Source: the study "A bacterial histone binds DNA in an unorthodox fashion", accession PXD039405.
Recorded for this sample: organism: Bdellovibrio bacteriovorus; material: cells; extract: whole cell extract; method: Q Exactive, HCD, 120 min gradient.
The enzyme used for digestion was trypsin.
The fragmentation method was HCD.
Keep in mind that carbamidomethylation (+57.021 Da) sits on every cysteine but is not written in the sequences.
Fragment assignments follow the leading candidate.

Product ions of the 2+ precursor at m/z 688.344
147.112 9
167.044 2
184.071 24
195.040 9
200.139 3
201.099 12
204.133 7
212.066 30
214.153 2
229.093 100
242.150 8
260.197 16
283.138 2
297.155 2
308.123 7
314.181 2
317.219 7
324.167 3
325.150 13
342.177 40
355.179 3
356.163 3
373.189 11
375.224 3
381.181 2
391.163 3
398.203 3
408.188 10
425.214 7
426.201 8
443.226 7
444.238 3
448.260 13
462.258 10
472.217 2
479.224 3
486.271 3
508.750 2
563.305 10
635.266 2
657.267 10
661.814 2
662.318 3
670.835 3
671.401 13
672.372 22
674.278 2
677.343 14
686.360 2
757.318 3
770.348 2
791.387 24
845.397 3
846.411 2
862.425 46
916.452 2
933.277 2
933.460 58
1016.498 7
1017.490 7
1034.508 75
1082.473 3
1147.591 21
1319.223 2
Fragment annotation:
147.112  y1+ +K
260.197  y2+ +L
375.224  y3+ +D
462.258  y4+ +S
563.305  y5+ +T
677.343  y6+ +N
791.387  y7+ +N
862.425  y8+ +A
933.460  y9+ +A
1034.508  y10+ +T
1147.591  y11+ +L
229.093  b2+ +NN
342.177  b3+ +L
443.226  b4+ +T
444.238  y4-H2O+
845.397  y8-NH3+
1016.498  y10-H2O+
1017.490  y10-NH3+
508.750  y10-H2O++
212.066  b2-NH3+
324.167  b3-H2O+
325.150  b3-NH3+
425.214  b4-H2O+
426.201  b4-NH3+
201.099  a2+
314.181  a3+
Sequence: NNLTAANNTSDLK, 99%
Cleavages seen: 11 of 12